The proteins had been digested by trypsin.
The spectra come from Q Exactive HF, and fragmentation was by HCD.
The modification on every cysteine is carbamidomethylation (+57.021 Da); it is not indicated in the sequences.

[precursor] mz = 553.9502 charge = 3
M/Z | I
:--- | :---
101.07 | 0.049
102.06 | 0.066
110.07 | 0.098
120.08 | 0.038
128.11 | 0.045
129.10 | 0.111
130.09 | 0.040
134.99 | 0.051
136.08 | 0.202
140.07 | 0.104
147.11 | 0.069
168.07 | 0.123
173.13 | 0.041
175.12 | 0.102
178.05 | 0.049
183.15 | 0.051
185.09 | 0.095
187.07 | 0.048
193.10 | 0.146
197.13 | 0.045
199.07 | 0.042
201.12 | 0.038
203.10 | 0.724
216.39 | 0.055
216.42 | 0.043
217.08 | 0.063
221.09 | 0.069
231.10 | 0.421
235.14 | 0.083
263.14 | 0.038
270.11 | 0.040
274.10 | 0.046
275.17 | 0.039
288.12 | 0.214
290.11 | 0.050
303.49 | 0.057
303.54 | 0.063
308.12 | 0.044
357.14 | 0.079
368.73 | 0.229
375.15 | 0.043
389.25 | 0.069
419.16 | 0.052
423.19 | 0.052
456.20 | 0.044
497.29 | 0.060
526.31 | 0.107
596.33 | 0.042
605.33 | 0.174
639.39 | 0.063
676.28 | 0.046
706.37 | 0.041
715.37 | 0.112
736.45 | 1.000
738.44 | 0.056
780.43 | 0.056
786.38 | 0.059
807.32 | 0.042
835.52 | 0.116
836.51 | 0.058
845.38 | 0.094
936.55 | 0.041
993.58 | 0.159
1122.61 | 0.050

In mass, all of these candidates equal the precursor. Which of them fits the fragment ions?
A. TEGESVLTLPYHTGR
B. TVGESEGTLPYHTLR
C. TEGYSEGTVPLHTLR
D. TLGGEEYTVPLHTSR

Final answer: C, TEGYSEGTVPLHTLR. Matched b and y ions per candidate: 4 for A, 4 for B, 15 for C and 1 for D.

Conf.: 0.99
Marked peaks: imm. E = 102.06 | imm. H = 110.07 | imm. Y = 136.08 | int TV-CO = 173.13 | y1 = 175.12 | int EG = 187.07 | int GY-CO = 193.10 | int VP = 197.13 | int SE-H2O = 199.07 | int TV = 201.12 | a2 = 203.10 | int SE = 217.08 | int GY = 221.09 | b2 = 231.10 | b3-H2O = 270.11 | int SEG = 274.10 | b3 = 288.12 | int GYS-H2O = 290.11 | int GYS = 308.12 | y6^2 = 368.73 | int SEGT = 375.15 | y3 = 389.25 | y9^2 = 497.29 | y4 = 526.31 | y11-H2O^2 = 596.33 | y11^2 = 605.33 | y5 = 639.39 | y13-H2O^2 = 706.37 | y13^2 = 715.37 | y6 = 736.45 | b8-H2O = 807.32 | y7 = 835.52 | y8 = 936.55 | y9 = 993.58 | y10 = 1122.61